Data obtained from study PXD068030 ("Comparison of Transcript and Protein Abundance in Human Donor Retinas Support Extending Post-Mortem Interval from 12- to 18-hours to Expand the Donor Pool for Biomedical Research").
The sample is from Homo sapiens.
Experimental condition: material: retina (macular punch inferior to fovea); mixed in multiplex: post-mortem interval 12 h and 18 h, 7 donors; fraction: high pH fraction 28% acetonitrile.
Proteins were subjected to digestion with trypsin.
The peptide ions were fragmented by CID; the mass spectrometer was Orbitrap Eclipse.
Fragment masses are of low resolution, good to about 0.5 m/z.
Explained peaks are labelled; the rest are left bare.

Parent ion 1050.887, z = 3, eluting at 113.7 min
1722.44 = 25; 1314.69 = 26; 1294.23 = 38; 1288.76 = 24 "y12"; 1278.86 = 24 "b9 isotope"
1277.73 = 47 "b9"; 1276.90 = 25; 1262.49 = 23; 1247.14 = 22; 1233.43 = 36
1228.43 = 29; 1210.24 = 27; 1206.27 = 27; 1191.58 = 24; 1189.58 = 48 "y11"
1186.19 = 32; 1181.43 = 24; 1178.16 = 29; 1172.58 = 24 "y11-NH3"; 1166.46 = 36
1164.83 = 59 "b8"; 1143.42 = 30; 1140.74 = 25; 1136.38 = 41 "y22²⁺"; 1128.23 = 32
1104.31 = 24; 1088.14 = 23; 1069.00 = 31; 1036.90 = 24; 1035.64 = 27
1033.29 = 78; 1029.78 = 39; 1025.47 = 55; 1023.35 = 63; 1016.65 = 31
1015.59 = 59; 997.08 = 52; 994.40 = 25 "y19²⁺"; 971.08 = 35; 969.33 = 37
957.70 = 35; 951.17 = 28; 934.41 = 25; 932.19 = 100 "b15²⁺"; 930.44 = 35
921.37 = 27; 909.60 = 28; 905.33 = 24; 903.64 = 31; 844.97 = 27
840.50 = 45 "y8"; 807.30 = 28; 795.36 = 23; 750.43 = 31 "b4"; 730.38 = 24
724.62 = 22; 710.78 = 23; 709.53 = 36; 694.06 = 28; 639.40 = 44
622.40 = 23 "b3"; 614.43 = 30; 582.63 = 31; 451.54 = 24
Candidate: [TMTpro]-GFLQEGDLISAEVQAVFSDGAVSLHTR [fairly confident]
Intensity explained: 23%
Bonds covered: 8 of 26
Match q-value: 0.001
Source protein: Exosome complex component RRP4 (EXOSC2, Q13868)
Protein's organism: Homo sapiens